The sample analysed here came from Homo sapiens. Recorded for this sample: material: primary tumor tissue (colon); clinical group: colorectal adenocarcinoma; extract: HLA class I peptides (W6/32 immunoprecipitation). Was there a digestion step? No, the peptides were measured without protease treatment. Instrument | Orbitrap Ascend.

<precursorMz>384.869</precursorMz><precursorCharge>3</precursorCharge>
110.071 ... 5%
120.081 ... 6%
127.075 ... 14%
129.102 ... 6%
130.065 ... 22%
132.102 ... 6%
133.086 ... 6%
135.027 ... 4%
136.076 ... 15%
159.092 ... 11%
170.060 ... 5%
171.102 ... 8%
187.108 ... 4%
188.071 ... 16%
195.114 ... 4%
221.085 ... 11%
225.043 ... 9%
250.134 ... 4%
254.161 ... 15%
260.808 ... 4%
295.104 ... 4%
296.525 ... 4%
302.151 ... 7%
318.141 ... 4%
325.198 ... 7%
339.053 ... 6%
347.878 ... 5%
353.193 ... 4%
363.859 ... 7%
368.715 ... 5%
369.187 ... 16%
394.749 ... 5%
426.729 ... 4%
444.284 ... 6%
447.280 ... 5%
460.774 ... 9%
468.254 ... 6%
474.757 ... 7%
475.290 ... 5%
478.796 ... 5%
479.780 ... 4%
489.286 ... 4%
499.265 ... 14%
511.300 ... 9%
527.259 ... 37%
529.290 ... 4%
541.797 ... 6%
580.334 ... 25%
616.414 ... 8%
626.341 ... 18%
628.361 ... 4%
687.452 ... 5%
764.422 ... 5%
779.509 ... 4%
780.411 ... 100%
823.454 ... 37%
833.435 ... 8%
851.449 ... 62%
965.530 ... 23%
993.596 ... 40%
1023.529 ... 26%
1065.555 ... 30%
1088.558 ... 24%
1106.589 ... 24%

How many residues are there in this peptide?
Residue count: 10.

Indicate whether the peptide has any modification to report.
Negative.

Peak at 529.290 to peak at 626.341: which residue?
Here the gap is 97.051, a match for proline (P) with its residue mass of 97.053.

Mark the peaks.
m/z 159.092: Imm-W
m/z 171.102: b3++
m/z 302.151: y2
m/z 325.198: internal PRA
m/z 369.187: y6-H2O++
m/z 474.757: b9++
m/z 499.265: a5
m/z 527.259: b5
m/z 529.290: y4
m/z 626.341: y5
m/z 780.411: b7
m/z 823.454: a8
m/z 833.435: b8-H2O
m/z 851.449: b8
m/z 1065.555: y9

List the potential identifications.
SPRGEPRAPW
Confidence in the match: confident, 99%

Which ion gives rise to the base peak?
Assignment for m/z 780.411: b7, i.e. the first 7 residues (SPRGEPR), charge 1+.

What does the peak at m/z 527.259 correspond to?
The peak at m/z 527.259 is b5: the first 5 residues (SPRGE), charge 1+.